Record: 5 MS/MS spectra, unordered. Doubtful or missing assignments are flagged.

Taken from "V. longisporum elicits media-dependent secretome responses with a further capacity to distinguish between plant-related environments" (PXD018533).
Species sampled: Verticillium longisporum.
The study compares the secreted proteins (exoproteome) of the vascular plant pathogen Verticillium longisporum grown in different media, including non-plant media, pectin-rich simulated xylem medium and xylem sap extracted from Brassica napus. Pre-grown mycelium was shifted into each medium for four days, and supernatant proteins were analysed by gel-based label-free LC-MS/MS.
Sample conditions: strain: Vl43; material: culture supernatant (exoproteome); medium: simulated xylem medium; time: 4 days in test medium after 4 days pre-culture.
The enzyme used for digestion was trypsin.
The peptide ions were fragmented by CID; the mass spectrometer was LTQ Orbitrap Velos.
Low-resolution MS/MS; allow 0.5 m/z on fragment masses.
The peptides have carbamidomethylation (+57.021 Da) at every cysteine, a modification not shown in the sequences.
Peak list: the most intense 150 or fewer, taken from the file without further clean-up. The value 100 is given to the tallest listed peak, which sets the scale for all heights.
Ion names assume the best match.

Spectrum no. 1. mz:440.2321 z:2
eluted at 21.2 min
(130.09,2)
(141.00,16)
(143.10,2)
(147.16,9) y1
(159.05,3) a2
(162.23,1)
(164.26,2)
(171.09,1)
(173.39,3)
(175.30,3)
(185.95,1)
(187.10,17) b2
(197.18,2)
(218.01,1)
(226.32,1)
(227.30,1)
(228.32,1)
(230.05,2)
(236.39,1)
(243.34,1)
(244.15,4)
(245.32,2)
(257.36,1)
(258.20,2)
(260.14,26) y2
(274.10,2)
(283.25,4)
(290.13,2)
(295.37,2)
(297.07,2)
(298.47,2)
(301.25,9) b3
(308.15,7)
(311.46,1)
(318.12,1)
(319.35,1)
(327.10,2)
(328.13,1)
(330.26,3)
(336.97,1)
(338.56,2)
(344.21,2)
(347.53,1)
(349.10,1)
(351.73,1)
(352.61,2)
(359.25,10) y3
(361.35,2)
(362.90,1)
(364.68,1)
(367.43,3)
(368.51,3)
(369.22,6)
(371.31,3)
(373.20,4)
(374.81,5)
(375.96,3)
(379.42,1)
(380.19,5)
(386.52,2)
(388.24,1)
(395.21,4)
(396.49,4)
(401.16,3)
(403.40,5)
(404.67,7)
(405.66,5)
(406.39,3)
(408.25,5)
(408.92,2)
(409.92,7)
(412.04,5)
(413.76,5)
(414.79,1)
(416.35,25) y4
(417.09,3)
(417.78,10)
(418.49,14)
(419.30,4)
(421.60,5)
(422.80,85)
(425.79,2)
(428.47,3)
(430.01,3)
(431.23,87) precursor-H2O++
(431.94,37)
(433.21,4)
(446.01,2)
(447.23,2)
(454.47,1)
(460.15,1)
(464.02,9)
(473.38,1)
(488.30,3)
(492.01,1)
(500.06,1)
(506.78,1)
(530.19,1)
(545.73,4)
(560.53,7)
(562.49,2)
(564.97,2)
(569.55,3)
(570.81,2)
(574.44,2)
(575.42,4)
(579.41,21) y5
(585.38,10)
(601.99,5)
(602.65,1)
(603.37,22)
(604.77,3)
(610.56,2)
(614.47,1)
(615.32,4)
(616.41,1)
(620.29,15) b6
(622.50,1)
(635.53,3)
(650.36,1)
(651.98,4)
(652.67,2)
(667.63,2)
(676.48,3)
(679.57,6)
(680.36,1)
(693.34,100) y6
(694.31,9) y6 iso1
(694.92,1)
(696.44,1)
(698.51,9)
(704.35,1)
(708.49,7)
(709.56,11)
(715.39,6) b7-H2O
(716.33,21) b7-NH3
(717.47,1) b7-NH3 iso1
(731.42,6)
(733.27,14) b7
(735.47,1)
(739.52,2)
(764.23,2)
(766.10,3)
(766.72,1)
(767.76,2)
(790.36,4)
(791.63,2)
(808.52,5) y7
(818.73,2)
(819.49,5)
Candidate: AN[Deamidated]NYGVIK
Probability correct: 99%
Modifications: deamidation on N2 | Molecular formula: C39H62N10O13 | Calculated monoisotopic mass: 878.4498 Da

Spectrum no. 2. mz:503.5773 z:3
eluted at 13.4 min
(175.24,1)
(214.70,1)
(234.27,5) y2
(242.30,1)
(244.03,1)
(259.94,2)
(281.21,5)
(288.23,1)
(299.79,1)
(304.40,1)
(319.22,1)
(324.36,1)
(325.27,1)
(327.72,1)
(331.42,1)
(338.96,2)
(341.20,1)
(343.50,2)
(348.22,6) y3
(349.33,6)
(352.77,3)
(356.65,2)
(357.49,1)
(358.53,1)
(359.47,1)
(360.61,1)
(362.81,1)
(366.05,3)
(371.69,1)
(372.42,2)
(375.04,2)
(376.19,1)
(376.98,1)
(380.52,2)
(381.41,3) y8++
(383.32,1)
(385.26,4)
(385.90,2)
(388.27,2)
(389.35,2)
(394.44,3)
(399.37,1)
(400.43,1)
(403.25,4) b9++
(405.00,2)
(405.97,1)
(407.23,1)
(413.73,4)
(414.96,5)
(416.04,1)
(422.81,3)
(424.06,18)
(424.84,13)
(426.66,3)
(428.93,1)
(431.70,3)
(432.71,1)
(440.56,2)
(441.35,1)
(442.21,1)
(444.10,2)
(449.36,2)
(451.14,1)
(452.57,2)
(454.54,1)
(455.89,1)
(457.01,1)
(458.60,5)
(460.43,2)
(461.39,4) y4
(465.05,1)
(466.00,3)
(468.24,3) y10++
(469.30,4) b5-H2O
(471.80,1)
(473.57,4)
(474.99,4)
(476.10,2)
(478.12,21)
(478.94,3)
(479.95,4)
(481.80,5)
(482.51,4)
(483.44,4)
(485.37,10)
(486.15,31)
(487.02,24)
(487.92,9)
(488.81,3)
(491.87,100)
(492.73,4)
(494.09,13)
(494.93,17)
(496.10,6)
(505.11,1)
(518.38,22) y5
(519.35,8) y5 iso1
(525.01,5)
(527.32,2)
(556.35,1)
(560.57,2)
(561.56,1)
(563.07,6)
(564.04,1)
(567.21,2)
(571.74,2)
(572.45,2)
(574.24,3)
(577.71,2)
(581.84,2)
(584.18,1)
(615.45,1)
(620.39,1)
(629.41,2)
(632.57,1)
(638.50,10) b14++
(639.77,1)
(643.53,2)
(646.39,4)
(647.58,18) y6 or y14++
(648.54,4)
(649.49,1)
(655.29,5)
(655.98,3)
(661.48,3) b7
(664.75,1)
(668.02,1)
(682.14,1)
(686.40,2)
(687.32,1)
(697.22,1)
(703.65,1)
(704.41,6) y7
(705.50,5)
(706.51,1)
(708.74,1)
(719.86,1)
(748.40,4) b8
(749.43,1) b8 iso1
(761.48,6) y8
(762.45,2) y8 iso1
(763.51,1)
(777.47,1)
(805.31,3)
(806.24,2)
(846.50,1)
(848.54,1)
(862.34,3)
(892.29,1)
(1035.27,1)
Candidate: VDKGSSSSGGQ[Deamidated]GINSK
Probability correct: 90%
Also possible: VDKGSSSSGGQGIN[Deamidated]SK 5%
Localization is not certain.
Modifications: deamidation on Q11 | Molecular formula: C59H101N19O27 | Calculated monoisotopic mass: 1507.7114 Da

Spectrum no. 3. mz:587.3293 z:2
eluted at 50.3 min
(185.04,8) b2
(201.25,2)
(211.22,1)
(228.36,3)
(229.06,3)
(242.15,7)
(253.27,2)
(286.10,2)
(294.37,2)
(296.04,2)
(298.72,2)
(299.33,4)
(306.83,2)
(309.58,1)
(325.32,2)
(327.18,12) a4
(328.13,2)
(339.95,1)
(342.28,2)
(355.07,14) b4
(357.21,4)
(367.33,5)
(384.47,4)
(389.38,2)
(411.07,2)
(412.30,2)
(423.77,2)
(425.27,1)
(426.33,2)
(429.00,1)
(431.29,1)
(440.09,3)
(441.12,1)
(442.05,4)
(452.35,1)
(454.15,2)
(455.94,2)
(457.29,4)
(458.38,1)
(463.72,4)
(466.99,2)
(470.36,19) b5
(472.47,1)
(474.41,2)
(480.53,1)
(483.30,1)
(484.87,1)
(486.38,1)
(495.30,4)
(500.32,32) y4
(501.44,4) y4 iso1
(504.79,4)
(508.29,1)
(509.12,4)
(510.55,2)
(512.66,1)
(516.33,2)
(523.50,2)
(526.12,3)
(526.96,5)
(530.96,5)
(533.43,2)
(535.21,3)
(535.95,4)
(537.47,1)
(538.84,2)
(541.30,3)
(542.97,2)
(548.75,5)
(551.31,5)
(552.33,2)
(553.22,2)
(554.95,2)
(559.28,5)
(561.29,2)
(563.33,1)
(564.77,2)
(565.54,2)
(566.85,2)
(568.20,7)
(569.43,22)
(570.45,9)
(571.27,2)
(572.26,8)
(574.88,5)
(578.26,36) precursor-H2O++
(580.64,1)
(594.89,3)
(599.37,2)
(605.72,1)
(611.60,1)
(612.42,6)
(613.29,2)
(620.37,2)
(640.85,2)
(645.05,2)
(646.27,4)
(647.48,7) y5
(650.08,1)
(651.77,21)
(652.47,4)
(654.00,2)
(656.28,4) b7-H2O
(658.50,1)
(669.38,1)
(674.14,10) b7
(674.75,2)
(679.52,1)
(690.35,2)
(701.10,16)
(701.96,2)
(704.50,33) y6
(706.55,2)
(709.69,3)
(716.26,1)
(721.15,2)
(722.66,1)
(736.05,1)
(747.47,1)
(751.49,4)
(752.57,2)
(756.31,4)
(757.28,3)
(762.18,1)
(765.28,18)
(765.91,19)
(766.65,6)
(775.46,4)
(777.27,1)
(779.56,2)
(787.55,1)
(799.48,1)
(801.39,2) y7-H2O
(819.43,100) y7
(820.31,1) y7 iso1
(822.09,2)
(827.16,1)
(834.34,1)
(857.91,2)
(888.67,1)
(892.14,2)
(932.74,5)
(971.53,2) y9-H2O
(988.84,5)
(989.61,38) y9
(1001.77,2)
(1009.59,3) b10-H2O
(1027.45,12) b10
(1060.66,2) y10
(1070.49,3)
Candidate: LAGIDGFPE[Methyl]LK
Probability correct: 85%
Modifications: methylation on E9 | Molecular formula: C55H88N12O16 | Calculated monoisotopic mass: 1172.6441 Da

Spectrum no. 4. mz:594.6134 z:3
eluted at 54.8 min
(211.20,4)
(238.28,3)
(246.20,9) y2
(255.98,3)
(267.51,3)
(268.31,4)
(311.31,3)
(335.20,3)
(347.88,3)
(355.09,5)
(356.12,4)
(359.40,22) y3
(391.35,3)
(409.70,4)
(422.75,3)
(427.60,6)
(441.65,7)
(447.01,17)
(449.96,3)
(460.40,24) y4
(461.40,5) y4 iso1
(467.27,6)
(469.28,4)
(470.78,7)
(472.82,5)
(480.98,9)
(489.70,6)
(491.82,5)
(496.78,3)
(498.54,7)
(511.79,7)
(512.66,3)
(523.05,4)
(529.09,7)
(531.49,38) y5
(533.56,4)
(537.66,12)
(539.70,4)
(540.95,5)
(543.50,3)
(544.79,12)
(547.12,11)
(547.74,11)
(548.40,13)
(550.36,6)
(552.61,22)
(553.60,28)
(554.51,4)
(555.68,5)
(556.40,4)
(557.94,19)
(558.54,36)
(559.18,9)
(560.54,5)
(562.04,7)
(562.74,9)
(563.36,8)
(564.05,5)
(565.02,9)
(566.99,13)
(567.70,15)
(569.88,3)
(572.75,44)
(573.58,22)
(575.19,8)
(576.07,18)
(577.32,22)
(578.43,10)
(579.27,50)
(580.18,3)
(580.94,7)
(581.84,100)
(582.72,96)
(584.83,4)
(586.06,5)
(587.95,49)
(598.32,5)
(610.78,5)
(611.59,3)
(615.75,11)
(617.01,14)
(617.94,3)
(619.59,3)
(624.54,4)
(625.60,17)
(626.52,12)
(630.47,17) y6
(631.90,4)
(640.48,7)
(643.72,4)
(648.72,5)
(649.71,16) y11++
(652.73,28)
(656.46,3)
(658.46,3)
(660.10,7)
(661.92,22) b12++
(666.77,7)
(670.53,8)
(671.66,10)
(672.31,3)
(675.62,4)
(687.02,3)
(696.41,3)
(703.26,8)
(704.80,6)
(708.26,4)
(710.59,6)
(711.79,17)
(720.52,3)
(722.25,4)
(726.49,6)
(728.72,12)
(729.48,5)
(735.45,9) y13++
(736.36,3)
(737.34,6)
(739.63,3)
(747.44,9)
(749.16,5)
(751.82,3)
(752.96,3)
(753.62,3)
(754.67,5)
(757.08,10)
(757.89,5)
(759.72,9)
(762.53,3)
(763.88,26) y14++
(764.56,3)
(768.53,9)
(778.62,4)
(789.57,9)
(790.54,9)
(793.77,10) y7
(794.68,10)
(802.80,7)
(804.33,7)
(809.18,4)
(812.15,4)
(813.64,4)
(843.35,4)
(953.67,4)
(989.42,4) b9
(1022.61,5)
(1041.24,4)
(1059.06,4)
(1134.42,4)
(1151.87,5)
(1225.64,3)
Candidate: [Formyl]-LNGGDWCGTYVATIAR
Probability correct: 35%

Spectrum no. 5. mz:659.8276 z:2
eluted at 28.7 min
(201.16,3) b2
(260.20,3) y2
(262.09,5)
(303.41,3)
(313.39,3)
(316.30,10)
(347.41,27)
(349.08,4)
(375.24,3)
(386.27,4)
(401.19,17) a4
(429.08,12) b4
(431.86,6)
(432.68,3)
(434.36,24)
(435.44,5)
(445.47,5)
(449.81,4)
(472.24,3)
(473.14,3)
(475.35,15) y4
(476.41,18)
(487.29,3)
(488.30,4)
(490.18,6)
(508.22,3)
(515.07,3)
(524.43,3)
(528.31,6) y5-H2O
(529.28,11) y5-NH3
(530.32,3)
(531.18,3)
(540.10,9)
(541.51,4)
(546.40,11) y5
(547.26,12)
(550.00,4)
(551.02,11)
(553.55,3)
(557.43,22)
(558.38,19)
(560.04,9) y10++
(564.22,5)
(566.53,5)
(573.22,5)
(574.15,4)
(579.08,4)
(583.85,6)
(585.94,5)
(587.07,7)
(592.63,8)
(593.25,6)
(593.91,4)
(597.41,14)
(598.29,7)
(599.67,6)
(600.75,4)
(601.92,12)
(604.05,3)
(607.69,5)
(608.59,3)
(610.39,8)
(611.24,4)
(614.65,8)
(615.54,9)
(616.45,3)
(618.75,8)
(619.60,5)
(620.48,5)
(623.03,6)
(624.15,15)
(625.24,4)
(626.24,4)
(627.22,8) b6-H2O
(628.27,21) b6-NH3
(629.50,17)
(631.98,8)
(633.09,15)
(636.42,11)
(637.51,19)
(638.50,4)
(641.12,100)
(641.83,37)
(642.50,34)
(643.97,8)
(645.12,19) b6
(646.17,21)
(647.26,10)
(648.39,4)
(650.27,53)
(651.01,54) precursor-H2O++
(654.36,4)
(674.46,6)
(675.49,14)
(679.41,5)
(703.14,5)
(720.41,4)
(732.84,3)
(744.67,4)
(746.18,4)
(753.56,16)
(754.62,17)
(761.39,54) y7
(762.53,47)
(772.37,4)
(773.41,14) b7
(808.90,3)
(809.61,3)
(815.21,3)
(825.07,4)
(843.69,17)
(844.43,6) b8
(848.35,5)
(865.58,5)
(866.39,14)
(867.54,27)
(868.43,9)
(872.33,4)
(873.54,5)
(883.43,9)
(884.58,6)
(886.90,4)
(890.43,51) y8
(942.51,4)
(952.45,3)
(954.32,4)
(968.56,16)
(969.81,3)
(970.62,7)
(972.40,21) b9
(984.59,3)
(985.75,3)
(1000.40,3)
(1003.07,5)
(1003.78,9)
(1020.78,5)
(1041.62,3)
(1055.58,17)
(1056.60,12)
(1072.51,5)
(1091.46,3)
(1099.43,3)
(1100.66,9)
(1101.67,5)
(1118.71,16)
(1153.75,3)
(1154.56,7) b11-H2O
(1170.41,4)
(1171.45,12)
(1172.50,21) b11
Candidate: AEDLQ[Deamidated]SQAQSLK
Probability correct: 70%
Also possible: AEDLQSQ[Deamidated]AQSLK 25%
Localization is not certain.